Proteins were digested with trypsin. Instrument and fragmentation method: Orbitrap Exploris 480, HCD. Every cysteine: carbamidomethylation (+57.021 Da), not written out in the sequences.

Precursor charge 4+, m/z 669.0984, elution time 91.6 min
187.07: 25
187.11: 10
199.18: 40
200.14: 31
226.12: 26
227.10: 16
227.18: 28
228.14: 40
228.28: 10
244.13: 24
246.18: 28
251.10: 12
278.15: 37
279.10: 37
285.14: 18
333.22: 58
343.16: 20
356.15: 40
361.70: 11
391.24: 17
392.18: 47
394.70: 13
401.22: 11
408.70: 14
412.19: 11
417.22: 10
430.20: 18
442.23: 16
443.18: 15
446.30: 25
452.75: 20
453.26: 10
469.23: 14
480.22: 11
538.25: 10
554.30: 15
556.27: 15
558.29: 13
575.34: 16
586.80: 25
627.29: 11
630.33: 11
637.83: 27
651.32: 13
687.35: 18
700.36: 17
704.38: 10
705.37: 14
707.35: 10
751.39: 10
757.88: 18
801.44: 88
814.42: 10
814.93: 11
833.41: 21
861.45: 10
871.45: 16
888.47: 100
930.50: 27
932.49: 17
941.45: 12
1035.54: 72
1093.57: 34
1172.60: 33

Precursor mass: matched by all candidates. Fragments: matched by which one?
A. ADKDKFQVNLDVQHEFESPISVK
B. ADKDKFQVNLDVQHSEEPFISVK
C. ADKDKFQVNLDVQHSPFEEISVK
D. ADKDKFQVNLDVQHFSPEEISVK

D = ADKDKFQVNLDVQHFSPEEISVK.

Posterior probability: 0.99
Marked peaks:
- 187.07: b2+
- 187.11: int(SV)
- 200.14: int(QV-CO)
- 227.10: int(PE)
- 228.14: int(QV)
- 244.13: int(DK)
- 246.18: y2+
- 285.14: int(HF)
- 333.22: y3+
- 343.16: int(NLD)
- 356.15: int(PEE)
- 401.22: y7++
- 408.70: b7-NH3++
- 412.19: b4-H2O+
- 417.22: b7++
- 430.20: b4+
- 442.23: int(VNLD)
- 446.30: y4+
- 469.23: int(PEEI)
- 480.22: int(DVQH)
- 556.27: int(PEEIS)
- 558.29: b5+
- 575.34: y5+
- 586.80: y10++
- 637.83: b11++
- 687.35: b12++
- 700.36: y12++
- 704.38: y6+
- 705.37: b6+
- 751.39: b13++
- 757.88: y13++
- 801.44: y7+
- 814.42: y14++
- 833.41: b7+
- 871.45: y15++
- 888.47: y8+
- 932.49: b8+
- 1035.54: y9+
- 1172.60: y10+